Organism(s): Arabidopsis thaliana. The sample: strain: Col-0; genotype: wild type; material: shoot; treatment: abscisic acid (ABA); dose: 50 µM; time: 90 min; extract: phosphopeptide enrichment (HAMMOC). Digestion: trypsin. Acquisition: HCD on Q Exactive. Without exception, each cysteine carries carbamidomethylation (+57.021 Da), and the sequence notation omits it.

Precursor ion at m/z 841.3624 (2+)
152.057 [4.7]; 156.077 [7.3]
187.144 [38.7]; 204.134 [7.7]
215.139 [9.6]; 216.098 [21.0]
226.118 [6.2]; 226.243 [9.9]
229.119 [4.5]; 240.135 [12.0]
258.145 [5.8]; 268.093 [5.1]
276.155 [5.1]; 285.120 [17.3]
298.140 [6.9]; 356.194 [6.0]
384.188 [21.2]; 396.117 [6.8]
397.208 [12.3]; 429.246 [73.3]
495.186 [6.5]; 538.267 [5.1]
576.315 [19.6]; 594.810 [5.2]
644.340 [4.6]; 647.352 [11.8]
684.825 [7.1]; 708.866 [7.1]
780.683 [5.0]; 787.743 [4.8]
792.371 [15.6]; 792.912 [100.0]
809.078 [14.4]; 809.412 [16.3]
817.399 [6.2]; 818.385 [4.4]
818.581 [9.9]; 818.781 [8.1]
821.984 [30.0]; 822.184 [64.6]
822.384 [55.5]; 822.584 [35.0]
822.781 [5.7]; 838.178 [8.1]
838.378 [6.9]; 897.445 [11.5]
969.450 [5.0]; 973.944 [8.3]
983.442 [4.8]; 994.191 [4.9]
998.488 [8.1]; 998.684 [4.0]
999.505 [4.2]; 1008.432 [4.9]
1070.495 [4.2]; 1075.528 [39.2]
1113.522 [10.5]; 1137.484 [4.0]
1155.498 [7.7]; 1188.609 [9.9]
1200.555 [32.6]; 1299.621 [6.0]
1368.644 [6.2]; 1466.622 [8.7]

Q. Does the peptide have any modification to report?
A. Yes, list phosphorylation on S3.

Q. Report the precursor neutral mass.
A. Subtract 1.00728 from the m/z and multiply the result by 2: 1680.710 Da.

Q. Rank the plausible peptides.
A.
1. SQS[+79.9663]VSDTSYAFPQGK 0.99

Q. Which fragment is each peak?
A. 204.134 -> y2, 429.246 -> y4, 576.315 -> y5, 647.352 -> y6, 897.445 -> y8, 998.488 -> y9, 1113.522 -> y10, 1200.555 -> y11, 1299.621 -> y12, 1466.622 -> y13, 216.098 -> b2, 1368.644 -> y13-H3PO4, 684.825 -> y13-H3PO4++, 285.120 -> b3-H3PO4, 384.188 -> b4-H3PO4, 1008.432 -> b10-H3PO4, 1155.498 -> b11-H3PO4, 792.371 -> parent-H3PO4++